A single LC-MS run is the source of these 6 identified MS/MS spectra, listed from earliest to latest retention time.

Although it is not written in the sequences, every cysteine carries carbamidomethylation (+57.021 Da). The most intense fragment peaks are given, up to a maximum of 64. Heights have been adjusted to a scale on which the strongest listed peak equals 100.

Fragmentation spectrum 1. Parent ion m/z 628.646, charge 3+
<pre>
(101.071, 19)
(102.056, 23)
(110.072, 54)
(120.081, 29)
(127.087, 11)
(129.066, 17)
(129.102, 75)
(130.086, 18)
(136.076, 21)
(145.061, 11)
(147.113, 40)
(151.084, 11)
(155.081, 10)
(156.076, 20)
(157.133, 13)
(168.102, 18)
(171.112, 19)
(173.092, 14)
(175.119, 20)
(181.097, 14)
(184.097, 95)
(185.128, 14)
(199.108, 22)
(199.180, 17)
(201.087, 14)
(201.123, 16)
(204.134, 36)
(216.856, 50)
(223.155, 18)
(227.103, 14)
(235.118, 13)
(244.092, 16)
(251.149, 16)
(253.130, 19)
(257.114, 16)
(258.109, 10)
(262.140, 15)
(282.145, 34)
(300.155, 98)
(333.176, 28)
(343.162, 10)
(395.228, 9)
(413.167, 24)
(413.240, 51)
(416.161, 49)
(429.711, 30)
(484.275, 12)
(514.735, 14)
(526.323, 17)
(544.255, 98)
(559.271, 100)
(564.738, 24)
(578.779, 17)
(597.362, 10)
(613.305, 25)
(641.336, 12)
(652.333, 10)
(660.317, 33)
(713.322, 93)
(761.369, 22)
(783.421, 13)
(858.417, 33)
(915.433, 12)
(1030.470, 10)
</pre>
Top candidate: AK[Succinyl]IIAEGAN[Deamidated]GPTTPEADK - 0.90
Formula: C80H130N20O32 | Observed mass: 1882.916 Da
Annotation: y_1 = 147.113, y_2 = 262.140, y_3 = 333.176, y_5 = 559.271, y_6 = 660.317, y_7 = 761.369, y_8 = 858.417, y_8 2+ = 429.711, y_9 = 915.433, y_10 = 1030.470, b_2 = 300.155, b_3 = 413.240, b_4 = 526.323, b_5 = 597.362, b_7 = 783.421, y_1-H2O = 129.102, y_1-NH3 = 130.086, b_2-H2O = 282.145, b_3-H2O = 395.228, GAN[Deamidated] internal = 244.092, AEG internal = 258.109, PEAD internal = 413.167, immonium E = 102.056

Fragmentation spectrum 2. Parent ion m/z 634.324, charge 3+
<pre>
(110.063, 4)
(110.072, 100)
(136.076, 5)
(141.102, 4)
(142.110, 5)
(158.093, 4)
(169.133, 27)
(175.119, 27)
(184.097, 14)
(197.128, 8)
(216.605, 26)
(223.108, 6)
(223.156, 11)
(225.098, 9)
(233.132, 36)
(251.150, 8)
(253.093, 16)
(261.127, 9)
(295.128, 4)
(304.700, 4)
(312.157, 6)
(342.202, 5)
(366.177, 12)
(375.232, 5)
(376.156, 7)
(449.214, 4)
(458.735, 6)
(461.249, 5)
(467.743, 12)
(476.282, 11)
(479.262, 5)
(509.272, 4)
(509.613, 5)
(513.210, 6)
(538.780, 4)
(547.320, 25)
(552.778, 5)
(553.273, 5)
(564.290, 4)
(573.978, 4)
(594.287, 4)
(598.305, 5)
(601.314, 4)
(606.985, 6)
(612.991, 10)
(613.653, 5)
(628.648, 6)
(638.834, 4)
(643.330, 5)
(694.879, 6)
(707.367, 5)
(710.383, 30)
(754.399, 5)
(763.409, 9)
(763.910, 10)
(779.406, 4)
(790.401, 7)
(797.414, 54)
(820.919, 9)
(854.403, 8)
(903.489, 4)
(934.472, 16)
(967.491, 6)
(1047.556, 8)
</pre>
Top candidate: M[Oxidation]LDHLK[Succinyl]LHSYATSIR - 0.90
Formula: C83H133N23O26S | Observed mass: 1899.950 Da | Specificity: one end was not made by the enzyme
Annotation: y_1 = 175.119, y_3 = 375.232, y_4 = 476.282, y_5 = 547.320, y_6 = 710.383, y_7 = 797.414, y_8 = 934.472, y_8 2+ = 467.743, y_9 = 1047.556, y_11 2+ = 694.879, y_12 2+ = 763.409, y_12 3+ = 509.272, y_13 2+ = 820.919, b_2 = 261.127, b_3 = 376.156, b_4 = 513.210, b_6 = 854.403, b_7 = 967.491, b_8 2+ = 552.778, y_1-NH3 = 158.093, y_7-H2O = 779.406, y_8-H2O 2+ = 458.735, y_12-H2O 2+ = 754.399, b_2-CH4SO = 197.128, b_3-CH4SO = 312.157, b_4-CH4SO = 449.214, b_7-CH4SO = 903.489, a_2 = 233.132, precursor-CH4SO 3+ = 612.991, precursor-NH3 3+ = 628.648, HL-CO internal = 223.156, HS internal = 225.098, HL internal = 251.150, DH internal = 253.093, LK[Succinyl] internal = 342.202, LDH internal = 366.177, HLK[Succinyl] internal = 479.262, DHLK[Succinyl] internal = 594.287, immonium H = 110.072, immonium Y = 136.076, y_12 2+ iso1 = 763.910

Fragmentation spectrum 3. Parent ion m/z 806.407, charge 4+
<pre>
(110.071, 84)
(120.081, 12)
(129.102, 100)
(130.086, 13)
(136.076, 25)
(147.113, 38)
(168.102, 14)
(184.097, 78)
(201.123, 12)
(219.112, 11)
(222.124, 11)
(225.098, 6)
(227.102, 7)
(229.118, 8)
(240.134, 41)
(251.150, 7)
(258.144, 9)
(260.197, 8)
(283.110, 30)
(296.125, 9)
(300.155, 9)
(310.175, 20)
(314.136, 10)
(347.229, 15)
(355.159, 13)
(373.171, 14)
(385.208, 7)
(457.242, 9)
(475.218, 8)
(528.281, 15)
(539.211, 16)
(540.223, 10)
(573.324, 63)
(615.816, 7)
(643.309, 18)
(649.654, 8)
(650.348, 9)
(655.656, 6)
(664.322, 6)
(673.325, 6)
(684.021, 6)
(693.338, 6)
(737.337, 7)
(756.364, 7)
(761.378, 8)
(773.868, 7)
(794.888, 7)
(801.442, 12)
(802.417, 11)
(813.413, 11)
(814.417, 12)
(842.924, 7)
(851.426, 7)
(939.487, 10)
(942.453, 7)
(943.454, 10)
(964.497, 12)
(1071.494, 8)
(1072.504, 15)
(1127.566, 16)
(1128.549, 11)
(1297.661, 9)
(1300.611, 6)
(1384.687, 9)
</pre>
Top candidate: EKDLALHQTGHN[Deamidated]SGVIHSGIYYK[Succinyl]PESLK - 0.85 or EKDLALHQ[Deamidated]TGHNSGVIHSGIYYK[Succinyl]PESLK - 0.05
Formula: C143H220N38O47 | Observed mass: 3221.599 Da
Annotation for the leading candidate: y_1 = 147.113, y_2 = 260.197, y_3 = 347.229, y_5 = 573.324, y_6 = 801.442, y_7 = 964.497, y_8 = 1127.566, y_10 = 1297.661, y_11 = 1384.687, y_12 2+ = 761.378, y_16 2+ = 939.487, b_2 = 258.144, b_3 = 373.171, b_11 2+ = 615.816, b_12 2+ = 673.325, b_15 2+ = 794.888, b_16 2+ = 851.426, y_1-H2O = 129.102, y_1-NH3 = 130.086, b_2-H2O = 240.134, b_3-H2O = 355.159, b_12-H2O 2+ = 664.322, b_16-NH3 2+ = 842.924, SL internal = 201.123, HS internal = 225.098, PE internal = 227.102, DL internal = 229.118, LH internal = 251.150, PES-H2O internal = 296.125, DLA internal = 300.155, PES internal = 314.136, immonium H = 110.071, immonium Y = 136.076

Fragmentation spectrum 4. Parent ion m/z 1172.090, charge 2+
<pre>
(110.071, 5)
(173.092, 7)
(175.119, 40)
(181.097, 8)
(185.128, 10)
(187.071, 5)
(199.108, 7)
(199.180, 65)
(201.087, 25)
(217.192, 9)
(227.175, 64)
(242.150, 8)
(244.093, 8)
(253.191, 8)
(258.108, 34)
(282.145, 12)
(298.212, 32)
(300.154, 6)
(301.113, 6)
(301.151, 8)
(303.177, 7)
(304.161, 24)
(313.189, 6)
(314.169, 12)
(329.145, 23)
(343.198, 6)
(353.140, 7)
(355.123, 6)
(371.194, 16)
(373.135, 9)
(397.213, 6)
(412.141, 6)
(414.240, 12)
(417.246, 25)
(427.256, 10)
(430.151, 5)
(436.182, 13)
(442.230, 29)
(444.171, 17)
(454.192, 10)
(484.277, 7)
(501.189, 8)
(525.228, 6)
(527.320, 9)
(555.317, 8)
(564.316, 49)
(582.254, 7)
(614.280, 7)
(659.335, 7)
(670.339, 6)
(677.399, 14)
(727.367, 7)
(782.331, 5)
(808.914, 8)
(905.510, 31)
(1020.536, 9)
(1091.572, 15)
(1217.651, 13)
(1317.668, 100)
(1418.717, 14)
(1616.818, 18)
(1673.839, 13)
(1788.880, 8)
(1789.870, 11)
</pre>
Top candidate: IIAEGAN[Deamidated]GPTTPEADK[Succinyl]IFLER - 0.90
Formula: C103H163N25O37 | Observed mass: 2342.165 Da
Annotation: y_1 = 175.119, y_2 = 304.161, y_3 = 417.246, y_4 = 564.316, y_5 = 677.399, y_6 = 905.510, y_7 = 1020.536, y_8 = 1091.572, y_10 = 1317.668, y_10 2+ = 659.335, y_11 = 1418.717, y_13 = 1616.818, y_13 2+ = 808.914, y_14 = 1673.839, y_15 = 1788.880, b_2 = 227.175, b_3 = 298.212, b_4 = 427.256, b_5 = 484.277, b_6 = 555.317, b_7 = 670.339, b_8 = 727.367, a_2 = 199.180, a_6 = 527.320, AE-CO internal = 173.092, PT-H2O internal = 181.097, IA internal = 185.128, EG internal = 187.071, PT internal = 199.108, AE internal = 201.087, GAN[Deamidated] internal = 244.093, AEG internal = 258.108, PTT-H2O internal = 282.145, PTT internal = 300.154, GAN[Deamidated]G internal = 301.113, IAE internal = 314.169, AEGA internal = 329.145, IAEG internal = 371.194, EGAN[Deamidated] internal = 373.135, y_15 iso1 = 1789.870

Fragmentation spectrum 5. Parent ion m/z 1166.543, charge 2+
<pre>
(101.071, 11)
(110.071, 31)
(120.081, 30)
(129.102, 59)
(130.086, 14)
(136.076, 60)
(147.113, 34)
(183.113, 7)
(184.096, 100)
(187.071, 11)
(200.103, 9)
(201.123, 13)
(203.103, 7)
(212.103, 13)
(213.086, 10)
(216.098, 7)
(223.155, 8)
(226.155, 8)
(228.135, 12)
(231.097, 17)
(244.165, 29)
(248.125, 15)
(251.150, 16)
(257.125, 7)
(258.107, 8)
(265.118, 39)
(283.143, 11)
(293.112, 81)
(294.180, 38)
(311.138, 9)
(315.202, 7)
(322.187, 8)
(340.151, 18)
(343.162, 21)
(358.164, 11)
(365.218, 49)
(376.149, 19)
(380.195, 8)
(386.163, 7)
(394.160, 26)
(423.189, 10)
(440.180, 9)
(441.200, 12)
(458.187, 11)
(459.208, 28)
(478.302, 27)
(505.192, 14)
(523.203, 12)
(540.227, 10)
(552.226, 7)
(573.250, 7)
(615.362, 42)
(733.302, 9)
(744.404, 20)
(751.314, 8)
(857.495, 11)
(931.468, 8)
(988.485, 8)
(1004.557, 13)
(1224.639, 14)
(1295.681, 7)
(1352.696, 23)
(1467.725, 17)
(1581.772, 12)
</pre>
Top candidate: YETEK[Succinyl]NN[Deamidated]GAGYFLEHLAFK - 0.90
Formula: C107H150N24O35 | Observed mass: 2331.071 Da
Annotation: y_1 = 147.113, y_2 = 294.180, y_3 = 365.218, y_4 = 478.302, y_5 = 615.362, y_6 = 744.404, y_7 = 857.495, y_8 = 1004.557, y_10 = 1224.639, y_11 = 1295.681, y_12 = 1352.696, y_13 = 1467.725, y_14 = 1581.772, b_2 = 293.112, b_3 = 394.160, b_4 = 523.203, b_5 = 751.314, y_1-H2O = 129.102, y_1-NH3 = 130.086, b_3-H2O = 376.149, b_4-H2O = 505.192, b_5-H2O = 733.302, a_2 = 265.118, ET-CO internal = 203.103, ET-H2O internal = 213.086, HL-CO internal = 223.155, ET internal = 231.097, HL internal = 251.150, YF-CO internal = 283.143, YF internal = 311.138, HLA internal = 322.187, EK[Succinyl]-H2O internal = 340.151, K[Succinyl]N internal = 343.162, EK[Succinyl] internal = 358.164, LEH internal = 380.195, TEK[Succinyl]-H2O internal = 441.200, K[Succinyl]NN[Deamidated] internal = 458.187, TEK[Succinyl] internal = 459.208, TEK[Succinyl]N internal = 573.250, immonium H = 110.071, immonium F = 120.081, immonium Y = 136.076

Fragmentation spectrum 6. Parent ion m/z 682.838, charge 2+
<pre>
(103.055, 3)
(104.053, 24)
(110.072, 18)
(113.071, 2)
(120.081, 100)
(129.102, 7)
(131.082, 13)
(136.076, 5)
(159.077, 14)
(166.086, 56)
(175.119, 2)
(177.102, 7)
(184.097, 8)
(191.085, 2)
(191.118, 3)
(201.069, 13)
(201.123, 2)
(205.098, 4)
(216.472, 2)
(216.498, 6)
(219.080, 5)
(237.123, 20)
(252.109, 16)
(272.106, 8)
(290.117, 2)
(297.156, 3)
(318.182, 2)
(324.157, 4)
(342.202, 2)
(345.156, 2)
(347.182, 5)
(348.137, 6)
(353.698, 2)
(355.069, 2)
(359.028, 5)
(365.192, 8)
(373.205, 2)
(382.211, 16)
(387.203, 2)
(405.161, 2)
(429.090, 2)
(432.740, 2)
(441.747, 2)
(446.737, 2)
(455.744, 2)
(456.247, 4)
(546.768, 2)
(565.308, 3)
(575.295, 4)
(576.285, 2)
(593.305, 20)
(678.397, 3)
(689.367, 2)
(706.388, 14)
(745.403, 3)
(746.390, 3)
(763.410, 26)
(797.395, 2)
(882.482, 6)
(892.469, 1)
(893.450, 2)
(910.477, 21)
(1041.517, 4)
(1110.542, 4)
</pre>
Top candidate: HNLK[Succinyl]LGFMSAF - 0.90
Formula: C63H93N15O17S | Observed mass: 1363.661 Da | Specificity: one end was not made by the enzyme
Annotation: y_1 = 166.086, y_2 = 237.123, y_3 = 324.157, b_2 = 252.109, b_3 = 365.192, b_4 = 593.305, b_5 = 706.388, b_5 2+ = 353.698, b_6 = 763.410, b_6 2+ = 382.211, b_7 = 910.477, b_7 2+ = 455.744, b_8 = 1041.517, b_3-H2O = 347.182, b_4-H2O = 575.295, b_5-NH3 = 689.367, b_6-H2O = 745.403, b_6-NH3 = 746.390, b_6-H2O 2+ = 373.205, b_7-H2O = 892.469, b_7-NH3 = 893.450, b_7-H2O 2+ = 446.737, b_9-H2O = 1110.542, a_4 = 565.308, a_5 = 678.397, a_7 = 882.482, SA-CO internal = 131.082, SA internal = 159.077, GF-CO internal = 177.102, MS-CO internal = 191.085, MS-H2O internal = 201.069, GF internal = 205.098, MS internal = 219.080, MSA-H2O internal = 272.106, MSA internal = 290.117, LGF internal = 318.182, LK[Succinyl] internal = 342.202, NLK[Succinyl] internal = 456.247, immonium M = 104.053, immonium H = 110.072, immonium F = 120.081

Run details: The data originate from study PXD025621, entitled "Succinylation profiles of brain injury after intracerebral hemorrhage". Organism(s): Mus musculus. Brain tissue lysed in urea buffer with nicotinamide and trichostatin A, trypsin-digested, succinyllysine peptides enriched with antibody beads, C18 ZipTip desalting; EASY-nLC 1200 reverse-phase gradient, Q Exactive HF(-X) data-dependent HCD, label-free quantification. The sample: strain: C57BL/6; material: brain tissue; treatment: sham (saline injection); time: 3 days after surgery; extract: succinyllysine-enriched peptides. Proteolysis: trypsin. Instrument used: Q Exactive HF. Fragmentation used: HCD.